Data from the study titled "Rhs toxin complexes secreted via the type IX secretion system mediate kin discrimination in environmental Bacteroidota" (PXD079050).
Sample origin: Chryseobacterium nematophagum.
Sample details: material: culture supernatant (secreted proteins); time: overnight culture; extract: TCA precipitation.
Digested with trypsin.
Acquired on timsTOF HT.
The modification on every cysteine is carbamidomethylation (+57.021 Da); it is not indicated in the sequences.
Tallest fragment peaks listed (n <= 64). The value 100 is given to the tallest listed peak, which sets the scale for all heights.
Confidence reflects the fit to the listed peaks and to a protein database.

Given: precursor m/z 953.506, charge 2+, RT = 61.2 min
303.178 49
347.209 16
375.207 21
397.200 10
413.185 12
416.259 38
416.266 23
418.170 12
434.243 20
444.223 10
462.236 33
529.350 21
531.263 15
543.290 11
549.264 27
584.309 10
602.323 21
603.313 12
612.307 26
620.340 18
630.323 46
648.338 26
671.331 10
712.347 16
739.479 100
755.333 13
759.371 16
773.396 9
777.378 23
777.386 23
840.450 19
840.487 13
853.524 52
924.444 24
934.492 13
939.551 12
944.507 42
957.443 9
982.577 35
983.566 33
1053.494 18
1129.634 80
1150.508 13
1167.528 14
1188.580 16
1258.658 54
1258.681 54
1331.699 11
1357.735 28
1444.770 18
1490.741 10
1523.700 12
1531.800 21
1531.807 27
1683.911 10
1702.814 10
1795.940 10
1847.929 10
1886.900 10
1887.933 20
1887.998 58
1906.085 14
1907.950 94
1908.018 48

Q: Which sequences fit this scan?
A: GFGLSSVEFENPLLIGAR
Posterior probability: 99%
Lower-ranked matches: none close

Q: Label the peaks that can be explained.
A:
* 739.48 = y7
* 1129.63 = y10
* 1258.68 = y11
* 853.52 = y8
* 303.18 = y3
* 630.32 = b7-H2O
* 944.51 = precursor-H2O++
* 416.26 = y4
* 982.58 = y9
* 462.24 = b5
* 1357.74 = y12
* 549.26 = b6
* 1531.81 = y14
* 648.34 = b7
* 924.44 = b9
* 777.38 = b8
* 375.21 = b4
* 529.35 = y5
* 620.34 = a7
* 1053.49 = b10
* 1444.77 = y13
* 759.37 = b8-H2O
* 347.21 = a4
* 531.26 = b6-H2O
* 1167.53 = b11
* 1150.51 = b11-NH3
* 444.22 = b5-H2O
* 1490.74 = b14
* 1683.91 = y16-H2O

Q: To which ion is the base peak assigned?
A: m/z 739.479 is assigned as y7, that is, the last 7 residues (PLLIGAR), charge 1+.